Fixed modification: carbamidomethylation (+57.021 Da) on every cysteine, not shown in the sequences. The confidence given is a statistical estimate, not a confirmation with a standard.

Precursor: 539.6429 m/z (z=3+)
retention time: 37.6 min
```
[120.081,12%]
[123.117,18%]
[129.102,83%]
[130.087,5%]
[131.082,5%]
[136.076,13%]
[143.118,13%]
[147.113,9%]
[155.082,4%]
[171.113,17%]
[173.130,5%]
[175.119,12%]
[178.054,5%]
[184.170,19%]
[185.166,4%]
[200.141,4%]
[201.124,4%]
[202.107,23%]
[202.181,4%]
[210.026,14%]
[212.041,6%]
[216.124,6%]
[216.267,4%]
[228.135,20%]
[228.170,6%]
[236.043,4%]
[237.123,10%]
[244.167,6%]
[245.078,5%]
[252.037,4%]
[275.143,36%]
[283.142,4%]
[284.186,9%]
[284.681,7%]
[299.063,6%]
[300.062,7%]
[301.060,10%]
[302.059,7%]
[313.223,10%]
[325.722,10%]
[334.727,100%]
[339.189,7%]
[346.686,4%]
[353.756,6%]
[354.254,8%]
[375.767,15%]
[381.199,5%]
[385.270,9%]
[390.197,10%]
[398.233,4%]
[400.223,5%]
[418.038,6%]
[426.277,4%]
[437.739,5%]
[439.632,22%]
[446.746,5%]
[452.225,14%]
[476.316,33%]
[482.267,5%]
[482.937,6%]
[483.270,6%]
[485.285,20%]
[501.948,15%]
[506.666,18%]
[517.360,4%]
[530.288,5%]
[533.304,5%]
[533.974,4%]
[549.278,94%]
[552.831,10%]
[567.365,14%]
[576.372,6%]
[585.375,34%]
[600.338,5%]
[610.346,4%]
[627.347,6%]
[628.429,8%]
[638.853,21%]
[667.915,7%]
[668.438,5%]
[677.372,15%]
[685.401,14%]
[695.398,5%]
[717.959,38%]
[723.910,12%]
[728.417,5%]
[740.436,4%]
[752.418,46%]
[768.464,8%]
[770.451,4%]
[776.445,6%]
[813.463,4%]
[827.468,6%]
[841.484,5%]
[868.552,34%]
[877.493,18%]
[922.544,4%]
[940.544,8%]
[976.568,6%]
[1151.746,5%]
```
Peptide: LGGLGDKVTVKPGYGR
Assignment confidence: almost certain, 99%
Mods: none
Calculated mass: 1615.9046 Da
Error: +1.4 ppm
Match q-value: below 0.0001
Measured neutral mass: 1615.907 Da
Matched peaks: 136.076 -> imm Y, 143.118 -> a2, 171.113 -> b2, 175.119 -> y1, 200.141 -> a3, 228.135 -> b3, 275.143 -> y5^2, 339.189 -> y6^2, 398.233 -> b5, 400.223 -> internal-GDKV, 452.225 -> y4, 482.937 -> y14^3, 483.270 -> y14^3 13C, 501.948 -> y15^3, 533.974 -> precursor-17^3, 549.278 -> y5, 552.831 -> y10^2, 610.346 -> y11^2, 638.853 -> y12^2, 677.372 -> y6, 695.398 -> y13^2, 723.910 -> y14^2, 740.436 -> b8, 752.418 -> y15^2, 776.445 -> y7, 841.484 -> b9, 877.493 -> y8, 922.544 -> b10-18, 940.544 -> b10, 976.568 -> y9

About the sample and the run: Proteins were subjected to digestion with trypsin. Fragmentation by HCD; spectra measured on Q Exactive HF-X.